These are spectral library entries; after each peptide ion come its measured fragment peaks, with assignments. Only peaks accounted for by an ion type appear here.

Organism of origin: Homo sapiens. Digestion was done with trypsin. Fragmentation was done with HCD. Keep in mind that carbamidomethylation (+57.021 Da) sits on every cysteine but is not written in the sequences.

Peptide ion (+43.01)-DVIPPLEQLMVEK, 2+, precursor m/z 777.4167
129.102 : 11 (y1-H2O+); 130.086 : 8 (y1-NH3+); 147.113 : 14 (y1+); 230.113 : 8 (a2+); 258.108 : 53 (b2+); 258.145 : 7 (y2-H2O+);
308.197 : 4 (internal-IPP); 371.192 : 14 (b3+); 437.239 : 10 (internal-PPLE); 468.245 : 7 (b4+); 543.796 : 13 (y9++); 565.298 : 12 (b5+);
581.330 : 8 (internal-PLEQL); 592.323 : 40 (y10++); 619.346 : 7 (y5+); 650.389 : 8 (a6+); 678.383 : 23 (b6+); 712.374 : 7 (internal-PLEQLM);
747.410 : 6 (y6+); 876.454 : 7 (y7+); 989.539 : 11 (y8+); 1086.589 : 13 (y9+); 1165.637 : 8 (y10-H2O+); 1183.638 : 100 (y10+)
Conf.: 0.99

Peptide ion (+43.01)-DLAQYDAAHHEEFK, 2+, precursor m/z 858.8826
129.102 : 15 (y1-H2O+); 130.086 : 9 (y1-NH3+); 136.075 : 21 (imm Y); 147.112 : 27 (y1+); 200.102 : 18 (internal-AQ); 244.128 : 8 (a2+);
267.108 : 10 (internal-HE); 272.123 : 100 (b2+); 294.180 : 21 (y2+); 313.186 : 8 (internal-LAQ); 343.160 : 52 (b3+); 396.150 : 10 (internal-HEE);
405.212 : 8 (y3-H2O+); 423.222 : 9 (y3+); 552.264 : 14 (y4+); 623.778 : 8 (y10++); 679.293 : 13 (y11-NH3++); 689.323 : 39 (y5+);
826.382 : 22 (y6+); 897.417 : 14 (y7+); 968.454 : 21 (y8+); 1083.480 : 29 (y9+); 1246.544 : 36 (y10+); 1357.576 : 13 (y11-NH3+);
1374.601 : 9 (y11+); 1445.643 : 10 (y12+)
Conf.: 0.99